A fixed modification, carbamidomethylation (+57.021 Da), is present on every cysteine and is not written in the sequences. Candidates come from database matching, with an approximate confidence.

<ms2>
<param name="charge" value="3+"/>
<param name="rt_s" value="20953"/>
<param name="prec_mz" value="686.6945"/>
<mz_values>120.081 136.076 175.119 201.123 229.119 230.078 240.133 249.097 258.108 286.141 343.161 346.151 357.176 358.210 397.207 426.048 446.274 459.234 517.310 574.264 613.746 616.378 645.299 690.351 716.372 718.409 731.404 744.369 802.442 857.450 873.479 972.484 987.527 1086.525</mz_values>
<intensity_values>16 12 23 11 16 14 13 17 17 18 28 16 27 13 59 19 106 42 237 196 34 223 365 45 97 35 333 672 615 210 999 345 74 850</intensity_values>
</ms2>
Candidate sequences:
1) [Gln->pyro-Glu]-QHPLDAVLDNVAADVAATVR: 99%
Monoisotopic mass: 2057.0542 Da
Error: +3.6 ppm
Protein match: Adenylosuccinate lyase, putative (BN1205_028510, B6KRK8)
Neutral mass: 2057.062 Da
Assigned peaks:
873.479: y9
1086.525: b10
744.369: b7
802.442: y8
645.299: b6
972.484: b9
731.404: y7
517.310: y5
616.378: y6
857.450: b8
574.264: b5
446.274: y4
716.372: a7
397.207: int. PLDA
459.234: b4
343.161: int. LDN
357.176: int. VAAD
175.119: y1
286.141: int. DAV
249.097: b2
258.108: int. AAD
346.151: b3
229.119: int. LD
230.078: int. DN
358.210: y3-NH3
201.123: int. TV

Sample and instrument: Species listed for the study: Homo sapiens and Toxoplasma gondii RH. The sample: strain: RH AP2XII-1 mAID / AP2XI-2 mAID; material: infected human foreskin fibroblast cells; genotype: AP2XII-1 and AP2XI-2 conditional double knockdown (auxin-inducible degron); treatment: indole-3-acetic acid (AP2 depletion); time: 48 h; medium: DMEM with 10% fetal bovine serum. Cleavage enzyme: trypsin. MS instrument: Q Exactive HF.